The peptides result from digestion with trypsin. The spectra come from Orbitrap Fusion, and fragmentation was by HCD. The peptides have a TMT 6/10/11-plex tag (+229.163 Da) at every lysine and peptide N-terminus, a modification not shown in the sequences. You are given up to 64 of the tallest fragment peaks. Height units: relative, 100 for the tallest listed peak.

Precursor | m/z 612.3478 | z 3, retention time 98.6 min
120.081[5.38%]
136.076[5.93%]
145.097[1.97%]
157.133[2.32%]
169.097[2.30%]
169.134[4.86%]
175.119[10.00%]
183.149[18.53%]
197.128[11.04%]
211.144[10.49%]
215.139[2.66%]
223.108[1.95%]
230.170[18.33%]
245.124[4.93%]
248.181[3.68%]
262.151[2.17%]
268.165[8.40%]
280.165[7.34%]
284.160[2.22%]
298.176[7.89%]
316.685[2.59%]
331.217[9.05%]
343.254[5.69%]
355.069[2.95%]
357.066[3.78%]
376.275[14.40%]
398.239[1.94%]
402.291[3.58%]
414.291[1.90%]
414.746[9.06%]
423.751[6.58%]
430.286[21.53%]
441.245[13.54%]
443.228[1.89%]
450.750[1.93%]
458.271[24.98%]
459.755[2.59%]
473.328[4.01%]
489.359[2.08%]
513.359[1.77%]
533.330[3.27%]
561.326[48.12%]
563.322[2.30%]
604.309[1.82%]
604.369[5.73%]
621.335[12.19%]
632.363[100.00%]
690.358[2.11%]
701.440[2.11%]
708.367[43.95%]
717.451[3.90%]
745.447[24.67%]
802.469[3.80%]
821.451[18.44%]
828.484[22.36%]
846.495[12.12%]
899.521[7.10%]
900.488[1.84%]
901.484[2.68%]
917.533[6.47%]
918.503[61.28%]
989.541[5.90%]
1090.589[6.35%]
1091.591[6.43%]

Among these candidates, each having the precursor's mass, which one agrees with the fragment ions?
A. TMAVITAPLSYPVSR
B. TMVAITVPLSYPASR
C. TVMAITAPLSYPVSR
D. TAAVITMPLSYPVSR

Choose C, TVMAITAPLSYPVSR. b and y ions that find a matching peak: 15 for A, 9 for B, 17 for C and 10 for D.

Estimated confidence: firm, 99%
Fragment matches:
ion	m/z
y1	175.119
y2	262.151
y4	458.271
y5	621.335
y6	708.367
y7	821.451
y8	918.503
y8^2	459.755
y9	989.541
y10	1090.589
b1	331.217
b2	430.286
b3	561.326
b4	632.363
b5	745.447
b6	846.495
b7	917.533
y2-NH3	245.124
y4-NH3	441.245
y5-NH3	604.309
y6-H2O	690.358
y8-H2O	900.488
y8-NH3	901.484
y8-H2O^2	450.750
b6-H2O	828.484
b7-H2O	899.521
a2	402.291
a3	533.330
a4	604.369
a5	717.451
internal AP	169.097
internal PV-CO	169.134
internal PL-CO	183.149
internal PV	197.128
internal PL	211.144
internal IT	215.139
internal PLS-H2O	280.165
internal PVS	284.160
internal PLS	298.176
imm Y	136.076
whole tag	230.170
y10 13C	1091.591